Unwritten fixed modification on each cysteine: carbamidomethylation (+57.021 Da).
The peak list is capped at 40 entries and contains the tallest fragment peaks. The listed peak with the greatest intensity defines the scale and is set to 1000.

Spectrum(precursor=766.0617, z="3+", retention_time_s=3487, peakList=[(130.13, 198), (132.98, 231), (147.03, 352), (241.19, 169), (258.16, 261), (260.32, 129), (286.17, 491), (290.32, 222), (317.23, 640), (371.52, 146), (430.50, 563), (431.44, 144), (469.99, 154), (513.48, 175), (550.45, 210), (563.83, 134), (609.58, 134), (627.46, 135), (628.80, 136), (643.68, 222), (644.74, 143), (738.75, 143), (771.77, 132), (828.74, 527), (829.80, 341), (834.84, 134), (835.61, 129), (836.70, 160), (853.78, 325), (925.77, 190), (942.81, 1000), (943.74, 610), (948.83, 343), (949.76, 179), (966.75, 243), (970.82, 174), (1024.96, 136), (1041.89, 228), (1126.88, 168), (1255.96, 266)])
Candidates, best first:
#1 N[Deamidated]GLLTEHSICEVNGQNVIGLK (probable, 95%)
Chemical formula: C97H162N28O34S
Monoisotopic mass: 2295.1529 Da
Precursor mass error: +4.5 ppm
Intensity explained: 70%
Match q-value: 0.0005
Protein: Syndecan binding protein (SDCBP, A0A8D1PT18)
Protein's organism: Sus scrofa
Precursor neutral mass: 2295.163 Da
Residues the ladder does not order: N1-L3, L4-E6, H7-S8, N16-V17
Explained peaks: y1 at 147.03, y2 at 260.32, y3 at 317.23, y4 at 430.50, y6 at 643.68, y7 at 771.77, y8 at 828.74, y9 at 942.81, y10 at 1041.89, y15^2+ at 834.84, b3 at 286.17, b8 at 853.78, b9 at 966.75, b10 at 1126.88, b10^2+ at 563.83, b11 at 1255.96, b8-NH3 at 836.70, b9-H2O at 948.83, a4 at 371.52, y4 iso1 at 431.44, y8 iso1 at 829.80, y9 iso1 at 943.74

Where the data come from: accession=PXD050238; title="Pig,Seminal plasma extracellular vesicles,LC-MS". The sample is from Sus scrofa domesticus. Recorded for this sample: strain: Yorkshire; material: seminal plasma extracellular vesicles; extract: ultracentrifugation-isolated vesicles, urea lysis, FASP trypsin digest. Proteins were subjected to digestion with trypsin. Instrument: Orbitrap Fusion; fragmentation: HCD. The fragment scans are low resolution (about ±0.5 m/z).